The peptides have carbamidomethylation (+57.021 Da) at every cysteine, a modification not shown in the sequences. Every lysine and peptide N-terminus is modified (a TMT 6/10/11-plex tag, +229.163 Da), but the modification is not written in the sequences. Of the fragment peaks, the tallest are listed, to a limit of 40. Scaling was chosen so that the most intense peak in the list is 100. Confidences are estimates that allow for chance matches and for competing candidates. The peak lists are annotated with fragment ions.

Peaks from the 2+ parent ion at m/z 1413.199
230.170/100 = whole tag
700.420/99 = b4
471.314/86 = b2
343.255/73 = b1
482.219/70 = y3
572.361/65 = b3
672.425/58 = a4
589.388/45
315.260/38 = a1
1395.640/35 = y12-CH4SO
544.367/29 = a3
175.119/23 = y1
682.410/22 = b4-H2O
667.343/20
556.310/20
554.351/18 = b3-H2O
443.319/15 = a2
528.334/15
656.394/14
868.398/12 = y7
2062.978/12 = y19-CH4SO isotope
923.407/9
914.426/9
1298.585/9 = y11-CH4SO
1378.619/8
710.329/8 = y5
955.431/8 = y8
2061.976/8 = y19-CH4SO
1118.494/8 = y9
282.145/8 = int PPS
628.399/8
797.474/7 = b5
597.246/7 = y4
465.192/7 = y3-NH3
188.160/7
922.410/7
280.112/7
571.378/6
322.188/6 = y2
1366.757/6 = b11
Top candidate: LQTQPPSLSGQPPM[Oxidation]YSGTLDCFR (99%)
Modifications: oxidation on M14 | Formula: C120[13C]4H194N31[15N]O39S2 | Matched intensity: 83% | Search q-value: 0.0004

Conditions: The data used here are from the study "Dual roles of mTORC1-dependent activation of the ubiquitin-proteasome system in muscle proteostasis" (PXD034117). Biological source: Mus musculus. The enzyme used for digestion was trypsin. The instrument was Q Exactive HF.